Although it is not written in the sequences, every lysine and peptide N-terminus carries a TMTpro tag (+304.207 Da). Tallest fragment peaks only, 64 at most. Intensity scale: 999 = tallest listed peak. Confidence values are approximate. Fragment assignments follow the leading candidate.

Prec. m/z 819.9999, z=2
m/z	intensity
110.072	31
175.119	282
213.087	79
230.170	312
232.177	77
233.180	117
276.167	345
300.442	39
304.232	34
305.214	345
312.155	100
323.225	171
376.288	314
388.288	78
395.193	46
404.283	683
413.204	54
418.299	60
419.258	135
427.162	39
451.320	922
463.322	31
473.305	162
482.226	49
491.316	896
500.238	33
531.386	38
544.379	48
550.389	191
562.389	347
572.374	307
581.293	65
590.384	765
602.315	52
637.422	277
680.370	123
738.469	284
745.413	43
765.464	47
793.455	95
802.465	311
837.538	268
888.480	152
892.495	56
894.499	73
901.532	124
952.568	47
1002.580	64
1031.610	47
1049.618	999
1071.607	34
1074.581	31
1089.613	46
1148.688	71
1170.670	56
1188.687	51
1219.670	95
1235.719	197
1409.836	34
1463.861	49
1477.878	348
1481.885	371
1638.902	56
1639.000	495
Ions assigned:
451.320 y1
550.389 y2
637.422 y3
738.469 y4
837.538 y5
952.568 y6
1049.618 y7
1148.688 y8
1235.719 y9
404.283 b1
491.316 b2
590.384 b3
802.465 b5
901.532 b6
1002.580 b7
1089.613 b8
1188.687 b9
1031.610 y7-H2O
473.305 b2-H2O
572.374 b3-H2O
1071.607 b8-H2O
1170.670 b9-H2O
376.288 a1
463.322 a2
562.389 a3
1639.000 parent
213.087 internal PD
312.155 internal VPD
413.204 internal PDVT
500.238 internal PDVTS
305.214 intact tag
Top hit: VSVPDVTSVK
Certainty: 99%
Other possibilities: none
Modifications: only the fixed ones; Calculated mass: 1637.9849 Da; Error: +0.2 ppm; Share of listed intensity explained: 71%; Bonds covered: 9 of 9; Precursor neutral mass: 1637.985 Da; Residues the ladder does not order: none

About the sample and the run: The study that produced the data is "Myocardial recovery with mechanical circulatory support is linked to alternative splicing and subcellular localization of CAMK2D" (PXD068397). The sample analysed here came from Homo sapiens. Proteins were digested with trypsin. Mass spectrometer used: Q Exactive HF-X. Note that fragments of known charge are reported as if singly charged.